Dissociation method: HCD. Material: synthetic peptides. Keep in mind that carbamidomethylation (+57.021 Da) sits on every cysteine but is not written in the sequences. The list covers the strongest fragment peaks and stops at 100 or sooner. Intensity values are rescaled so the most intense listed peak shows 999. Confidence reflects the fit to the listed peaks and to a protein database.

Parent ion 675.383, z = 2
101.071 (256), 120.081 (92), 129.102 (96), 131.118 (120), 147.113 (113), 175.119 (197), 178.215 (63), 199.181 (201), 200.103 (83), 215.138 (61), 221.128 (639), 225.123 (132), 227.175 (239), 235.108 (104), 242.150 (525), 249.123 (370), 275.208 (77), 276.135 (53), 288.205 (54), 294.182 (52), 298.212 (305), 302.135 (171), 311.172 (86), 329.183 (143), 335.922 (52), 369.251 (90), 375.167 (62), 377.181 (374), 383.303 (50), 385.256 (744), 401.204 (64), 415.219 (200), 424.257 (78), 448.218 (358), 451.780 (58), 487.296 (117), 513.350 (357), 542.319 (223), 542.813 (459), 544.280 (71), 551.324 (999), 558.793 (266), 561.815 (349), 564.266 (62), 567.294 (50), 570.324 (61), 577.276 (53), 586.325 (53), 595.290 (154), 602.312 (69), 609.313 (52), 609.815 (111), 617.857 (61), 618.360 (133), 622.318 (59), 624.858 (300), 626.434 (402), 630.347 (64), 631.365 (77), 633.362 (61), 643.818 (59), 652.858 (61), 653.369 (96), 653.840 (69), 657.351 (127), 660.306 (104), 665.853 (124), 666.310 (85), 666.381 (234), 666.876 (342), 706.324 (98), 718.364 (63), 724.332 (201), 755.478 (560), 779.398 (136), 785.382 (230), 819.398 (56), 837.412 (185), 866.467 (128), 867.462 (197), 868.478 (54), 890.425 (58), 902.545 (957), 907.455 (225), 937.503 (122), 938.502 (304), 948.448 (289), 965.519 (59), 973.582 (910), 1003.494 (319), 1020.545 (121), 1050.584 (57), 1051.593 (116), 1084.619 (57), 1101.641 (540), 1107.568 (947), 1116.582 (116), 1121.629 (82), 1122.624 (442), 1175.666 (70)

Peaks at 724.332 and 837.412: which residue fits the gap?
Between the peaks lies a gap of 113.080, matching leucine or isoleucine (L/I), for which the residue mass is 113.084.

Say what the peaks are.
101.07  imm. Q
120.08  imm. F
175.12  y1
200.10  int. QA
221.13  a2
249.12  b2
276.14  int. FQ
288.21  y2
377.18  b3
385.26  y3
448.22  b4
451.78  y7++
487.30  y8++
513.35  y4
542.32  y9-H2O++
542.81  y9-NH3++
551.32  y9++
567.29  a5
577.28  b5-H2O
595.29  b5
624.86  y10++
626.43  y5
666.38  precursor-H2O++
666.88  precursor-H2O++ 13C
706.32  b6-H2O
724.33  b6
755.48  y6
819.40  b7-H2O
837.41  b7
902.55  y7
973.58  y8
1084.62  y9-NH3
1101.64  y9

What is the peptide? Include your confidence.
TFQAFELKPLR - secure